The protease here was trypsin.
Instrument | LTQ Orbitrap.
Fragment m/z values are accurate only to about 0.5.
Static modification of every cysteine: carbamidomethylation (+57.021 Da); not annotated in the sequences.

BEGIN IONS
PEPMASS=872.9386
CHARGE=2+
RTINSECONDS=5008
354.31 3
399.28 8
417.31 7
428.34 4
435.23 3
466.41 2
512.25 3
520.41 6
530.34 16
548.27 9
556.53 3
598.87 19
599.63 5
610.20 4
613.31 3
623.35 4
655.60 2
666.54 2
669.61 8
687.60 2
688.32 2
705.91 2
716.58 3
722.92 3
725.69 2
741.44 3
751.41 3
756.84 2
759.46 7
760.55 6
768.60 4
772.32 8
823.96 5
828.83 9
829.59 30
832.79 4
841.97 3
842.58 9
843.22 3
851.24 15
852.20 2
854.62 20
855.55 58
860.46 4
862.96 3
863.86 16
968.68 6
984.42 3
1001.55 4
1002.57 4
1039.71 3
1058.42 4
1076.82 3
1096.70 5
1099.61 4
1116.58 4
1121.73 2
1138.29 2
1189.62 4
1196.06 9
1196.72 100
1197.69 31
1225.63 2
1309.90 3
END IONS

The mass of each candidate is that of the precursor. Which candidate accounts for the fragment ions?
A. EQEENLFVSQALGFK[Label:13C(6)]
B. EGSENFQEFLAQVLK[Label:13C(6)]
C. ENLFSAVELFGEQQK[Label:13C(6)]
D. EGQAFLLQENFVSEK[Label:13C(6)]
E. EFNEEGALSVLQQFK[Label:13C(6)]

(E)

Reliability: 90%
Annotation: y3 (428.34); y4 (556.53); b6-H2O (688.32); b7-H2O (759.46); y6 (768.60); y7 (855.55); precursor-H2O(2+) (863.86); y8 (968.68); y9 (1039.71); y10 (1096.70); b11 (1189.62)